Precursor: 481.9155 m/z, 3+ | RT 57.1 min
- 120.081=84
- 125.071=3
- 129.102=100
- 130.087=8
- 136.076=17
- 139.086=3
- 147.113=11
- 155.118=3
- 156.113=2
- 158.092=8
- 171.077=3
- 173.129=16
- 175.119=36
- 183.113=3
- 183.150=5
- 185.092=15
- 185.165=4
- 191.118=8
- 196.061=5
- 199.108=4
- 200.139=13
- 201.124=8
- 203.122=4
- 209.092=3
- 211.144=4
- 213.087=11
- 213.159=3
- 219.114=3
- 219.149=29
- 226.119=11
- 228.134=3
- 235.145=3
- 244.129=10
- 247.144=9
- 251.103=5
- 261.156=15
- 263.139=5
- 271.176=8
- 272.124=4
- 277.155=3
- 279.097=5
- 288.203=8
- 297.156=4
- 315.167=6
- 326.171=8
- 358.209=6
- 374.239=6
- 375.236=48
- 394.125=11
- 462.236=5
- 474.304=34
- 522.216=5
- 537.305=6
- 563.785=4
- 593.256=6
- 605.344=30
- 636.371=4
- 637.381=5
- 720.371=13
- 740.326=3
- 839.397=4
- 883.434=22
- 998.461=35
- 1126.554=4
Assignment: VFAKDYDMVSLR
Conf.: 99%
Other possibilities: none close
Formula: C65H102N16O19S; Calculated mass: 1442.7228 Da; Precursor mass error: +1.3 ppm; Share of listed intensity explained: 64%; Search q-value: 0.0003; Protein's organism: Treponema denticola; Precursor neutral mass: 1442.725 Da; Residues whose order the peaks leave open: V1-F2
Peak assignments: 120.081 imm. F, 136.076 imm. Y, 158.092 y1-NH3+, 173.129 internal SL-CO, 175.119 y1+, 183.113 internal SL-H2O, 191.118 internal FA-CO, 200.139 internal AK, 201.124 internal SL, 219.114 internal FA, 219.149 a2+, 244.129 internal KD, 247.144 b2+, 251.103 internal DY-CO, 271.176 y2-NH3+, 279.097 internal DY, 288.203 y2+, 315.167 internal AKD, 358.209 y3-NH3+, 375.236 y3+, 394.125 internal DYD, 462.236 internal FAKD, 474.304 y4+, 522.216 internal KDYD, 563.785 y9++, 605.344 y5+, 720.371 y6+, 839.397 b7+, 883.434 y7+, 998.461 y8+, 1126.554 y9+

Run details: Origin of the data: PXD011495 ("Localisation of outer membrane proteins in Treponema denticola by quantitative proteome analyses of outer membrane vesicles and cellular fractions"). Species: Treponema denticola ATCC 35405. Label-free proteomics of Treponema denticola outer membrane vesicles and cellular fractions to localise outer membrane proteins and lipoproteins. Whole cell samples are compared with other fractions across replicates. Sample conditions: strain: ATCC 35405. Digestion enzyme: trypsin. For these measurements the instrument was Q Exactive and fragmentation was done by HCD.